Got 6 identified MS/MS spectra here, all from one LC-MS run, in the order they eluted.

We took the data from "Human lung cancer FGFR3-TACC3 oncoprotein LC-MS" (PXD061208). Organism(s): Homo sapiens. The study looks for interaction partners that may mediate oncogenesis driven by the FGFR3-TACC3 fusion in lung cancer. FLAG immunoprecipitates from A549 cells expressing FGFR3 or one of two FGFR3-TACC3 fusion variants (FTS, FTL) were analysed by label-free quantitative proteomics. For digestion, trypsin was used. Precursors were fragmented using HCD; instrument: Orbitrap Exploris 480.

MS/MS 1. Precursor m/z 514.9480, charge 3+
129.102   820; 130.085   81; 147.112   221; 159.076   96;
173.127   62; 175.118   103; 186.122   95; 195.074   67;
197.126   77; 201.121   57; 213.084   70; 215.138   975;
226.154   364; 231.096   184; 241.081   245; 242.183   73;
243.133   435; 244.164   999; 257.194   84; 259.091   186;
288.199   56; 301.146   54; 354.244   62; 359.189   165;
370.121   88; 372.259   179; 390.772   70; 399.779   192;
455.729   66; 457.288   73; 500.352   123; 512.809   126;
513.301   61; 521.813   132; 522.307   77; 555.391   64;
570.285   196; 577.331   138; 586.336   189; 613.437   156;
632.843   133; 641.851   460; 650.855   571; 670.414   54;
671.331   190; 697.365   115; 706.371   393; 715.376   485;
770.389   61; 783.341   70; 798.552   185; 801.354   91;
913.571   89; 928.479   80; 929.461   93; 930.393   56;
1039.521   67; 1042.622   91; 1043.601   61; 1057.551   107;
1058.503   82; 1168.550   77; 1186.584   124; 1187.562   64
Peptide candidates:
#1 LEEEEDGKLKKPK [secure]
Fragment annotation:
y2	244.164
a2	215.138
y1-H2O	129.102
y11(2+)	650.855
y12(2+)	715.376
y11-H2O(2+)	641.851
b2	243.133
y12-H2O(2+)	706.371
y2-H2O	226.154
int EE-H2O	241.081
y1	147.112
y7(2+)	399.779
y10(2+)	586.336
int EE	259.091
y7	798.552
int EE-CO	231.096
y3	372.259
y5	613.437
y10-H2O(2+)	577.331
y9(2+)	521.813
y9-H2O(2+)	512.809
y4	500.352
int GK	186.122
y9	1042.622
y8	913.571
int KK	257.194
y1-NH3	130.085
int KL	242.183
y8(2+)	457.288
y9-NH3(2+)	513.301
b8	930.393
int DGK	301.146

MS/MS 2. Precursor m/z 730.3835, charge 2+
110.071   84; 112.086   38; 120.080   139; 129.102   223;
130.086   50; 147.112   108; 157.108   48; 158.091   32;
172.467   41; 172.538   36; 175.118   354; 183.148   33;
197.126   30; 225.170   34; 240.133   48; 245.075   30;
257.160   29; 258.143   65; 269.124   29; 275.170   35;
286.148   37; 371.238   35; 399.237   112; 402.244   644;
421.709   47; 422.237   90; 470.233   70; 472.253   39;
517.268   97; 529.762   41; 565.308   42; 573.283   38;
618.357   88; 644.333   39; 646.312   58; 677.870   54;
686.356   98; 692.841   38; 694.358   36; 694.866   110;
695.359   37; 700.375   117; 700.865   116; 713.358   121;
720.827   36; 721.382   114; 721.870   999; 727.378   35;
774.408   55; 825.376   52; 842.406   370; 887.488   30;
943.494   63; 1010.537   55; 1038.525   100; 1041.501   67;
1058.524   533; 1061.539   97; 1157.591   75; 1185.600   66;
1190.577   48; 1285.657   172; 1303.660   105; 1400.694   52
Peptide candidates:
#1 RLEC[+71.0371]LKEDVQR [probable]
Fragment annotation:
prec-NH3(2+)	721.870
y3	402.244
b8	1058.524
y1	175.118
b10	1285.657
prec-H2O(2+)	721.382
b3	399.237
y10	1303.660
b5	686.356
y4	517.268
y8	1061.539
b9	1157.591
b8-NH3	1041.501
int KE	258.143
b7	943.494
y5	646.312
y6	774.408
y9	1190.577
int KE-H2O	240.133
y1-H2O	157.108
b8(2+)	529.762
b7(2+)	472.253
immonium R-NH3	112.086
b4	573.283
y2-NH3	286.148
a3	371.238
y1-NH3	158.091
int ED	245.075
y7	887.488

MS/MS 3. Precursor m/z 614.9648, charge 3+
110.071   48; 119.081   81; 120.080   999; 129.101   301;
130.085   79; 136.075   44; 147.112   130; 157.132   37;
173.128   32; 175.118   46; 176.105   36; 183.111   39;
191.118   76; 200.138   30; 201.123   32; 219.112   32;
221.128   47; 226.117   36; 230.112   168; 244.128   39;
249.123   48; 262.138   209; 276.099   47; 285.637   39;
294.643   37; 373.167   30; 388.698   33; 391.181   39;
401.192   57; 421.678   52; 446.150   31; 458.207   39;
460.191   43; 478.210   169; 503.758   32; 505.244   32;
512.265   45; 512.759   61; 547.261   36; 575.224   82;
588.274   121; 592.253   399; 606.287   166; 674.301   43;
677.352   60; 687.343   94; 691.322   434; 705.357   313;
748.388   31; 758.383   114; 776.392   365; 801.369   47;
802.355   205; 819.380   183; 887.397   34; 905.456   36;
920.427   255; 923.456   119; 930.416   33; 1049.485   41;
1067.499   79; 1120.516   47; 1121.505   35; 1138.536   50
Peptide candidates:
#1 KTC[+71.0371]TTVAFTQVNSEDK [probable]
Fragment annotation:
immonium F	120.080
y6	691.322
y5	592.253
b7	776.392
b6	705.357
y1-H2O	129.101
y8	920.427
y2	262.138
y7-NH3	802.355
y7	819.380
y4	478.210
int TQ	230.112
b5	606.287
y1	147.112
b5-H2O	588.274
b8	923.456
b7-H2O	758.383
b6-H2O	687.343
y5-NH3	575.224
y1-NH3	130.085
y9	1067.499
int AF-CO	191.118
b9(2+)	512.759
y7-H2O(2+)	401.192
y10	1138.536
int FT	249.123
int FT-CO	221.128
int TC[+71.0371]	276.099
y10-H2O	1120.516
y7-H2O	801.369
y6-NH3	674.301
y9-H2O	1049.485
int TV-H2O	183.111
y2-H2O	244.128
y3	391.181
b5-H2O(2+)	294.643
b8-H2O	905.456
y10-NH3	1121.505
b7(2+)	388.698
int TV	201.123
b9-H2O(2+)	503.758
int TV-CO	173.128
b4	505.244
int AF	219.112
int NSED	446.150
y3-H2O	373.167

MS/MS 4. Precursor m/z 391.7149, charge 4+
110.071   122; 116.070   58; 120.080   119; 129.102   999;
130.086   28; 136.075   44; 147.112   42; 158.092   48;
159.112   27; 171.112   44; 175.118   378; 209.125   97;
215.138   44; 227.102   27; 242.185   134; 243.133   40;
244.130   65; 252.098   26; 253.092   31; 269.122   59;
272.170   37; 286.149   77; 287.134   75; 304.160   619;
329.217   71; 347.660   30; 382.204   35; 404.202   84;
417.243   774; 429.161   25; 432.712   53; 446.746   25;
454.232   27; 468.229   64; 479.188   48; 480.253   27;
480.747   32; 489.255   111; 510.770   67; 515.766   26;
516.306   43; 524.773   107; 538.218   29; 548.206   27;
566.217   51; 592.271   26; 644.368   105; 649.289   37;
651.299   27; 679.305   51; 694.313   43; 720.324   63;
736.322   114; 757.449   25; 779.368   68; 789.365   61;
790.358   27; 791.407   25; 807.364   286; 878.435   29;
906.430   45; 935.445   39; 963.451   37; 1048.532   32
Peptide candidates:
#1 IKSPEDHIGAVLER [secure]
Fragment annotation:
y3	417.243
y2	304.160
y1	175.118
b2	242.185
immonium H	110.071
b9(2+)	489.255
b10(2+)	524.773
y6	644.368
y3(2+)	209.125
b7(2+)	404.202
y2-H2O	286.149
y2-NH3	287.134
b3	329.217
y1-NH3	158.092
int PEDH	479.188
int IG	171.112
int LE-CO	215.138
y4	516.306
int LE	243.133
int PEDHIG	649.289
b10	1048.532
int DH	253.092
b9-H2O(2+)	480.253
int PE	227.102
int PEDHI	592.271
b10-H2O(2+)	515.766
int SPED	429.161
y7	757.449

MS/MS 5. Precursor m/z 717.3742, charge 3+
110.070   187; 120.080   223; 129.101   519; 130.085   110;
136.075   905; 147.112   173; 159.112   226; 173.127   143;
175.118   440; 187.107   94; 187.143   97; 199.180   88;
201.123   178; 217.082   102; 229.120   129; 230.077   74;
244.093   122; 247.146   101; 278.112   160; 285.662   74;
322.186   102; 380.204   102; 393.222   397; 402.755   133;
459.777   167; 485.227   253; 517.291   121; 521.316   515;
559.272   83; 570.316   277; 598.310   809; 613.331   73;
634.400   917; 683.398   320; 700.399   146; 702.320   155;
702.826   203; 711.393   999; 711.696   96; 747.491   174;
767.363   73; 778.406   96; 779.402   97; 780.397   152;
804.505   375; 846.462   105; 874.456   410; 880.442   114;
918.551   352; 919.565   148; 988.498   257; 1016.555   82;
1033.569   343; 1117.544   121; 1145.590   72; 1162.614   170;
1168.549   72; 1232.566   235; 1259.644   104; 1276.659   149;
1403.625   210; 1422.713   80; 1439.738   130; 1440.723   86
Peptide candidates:
#1 RGPC[+71.0371]IIYNEDNGIIKAFR [probable]
Fragment annotation:
b6	711.393
y5	634.400
immonium Y	136.075
b5	598.310
y4	521.316
y1	175.118
b7	874.456
y3	393.222
y7	804.505
y8	918.551
y9	1033.569
a6	683.398
a5	570.316
b8	988.498
b4	485.227
b10	1232.566
immonium F	120.080
b12	1403.625
b12(2+) 13C	702.826
y6	747.491
y10	1162.614
y8(2+)	459.777
int YN	278.112
b12(2+)	702.320
y11	1276.659
y7(2+)	402.755
int NE	244.093
b9	1117.544
y9(2+)	517.291
a7	846.462
y2	322.186
prec-NH3(3+)	711.696
b9(2+)	559.272
y9-NH3	1016.555
int DN	230.077
y10-NH3	1145.590

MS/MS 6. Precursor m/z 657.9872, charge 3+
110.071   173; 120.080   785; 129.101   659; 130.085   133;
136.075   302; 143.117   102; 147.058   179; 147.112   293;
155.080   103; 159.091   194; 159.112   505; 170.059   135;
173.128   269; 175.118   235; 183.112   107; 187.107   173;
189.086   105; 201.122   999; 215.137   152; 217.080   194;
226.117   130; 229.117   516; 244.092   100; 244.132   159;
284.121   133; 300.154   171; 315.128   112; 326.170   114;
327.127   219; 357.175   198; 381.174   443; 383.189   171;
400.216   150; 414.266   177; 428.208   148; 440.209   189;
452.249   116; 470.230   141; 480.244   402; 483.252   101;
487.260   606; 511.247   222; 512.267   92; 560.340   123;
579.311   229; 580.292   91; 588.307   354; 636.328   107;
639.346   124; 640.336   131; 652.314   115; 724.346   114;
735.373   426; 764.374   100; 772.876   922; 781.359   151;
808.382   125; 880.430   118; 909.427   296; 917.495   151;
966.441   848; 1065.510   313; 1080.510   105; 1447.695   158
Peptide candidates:
#1 DLAGAPPGEVVGC[+71.0371]FTPQSR [probable]
Fragment annotation:
a2	201.122
y14(2+)	772.876
y8	966.441
immonium F	120.080
y4	487.260
b2	229.117
int PPGE	381.174
y6	735.373
int PPGEV	480.244
y5	588.307
y9	1065.510
y7	909.427
y1	175.118
int PPGEVV	579.311
b4	357.175
int PGEV	383.189
b3	300.154
y4(2+)	244.132
y13	1447.695
a5	400.216
b5	428.208
y4-NH3	470.230
int PGE	284.121
int PQ	226.117
b9	808.382
prec-NH3(3+)	652.314
y13(2+)	724.346
int PG	155.080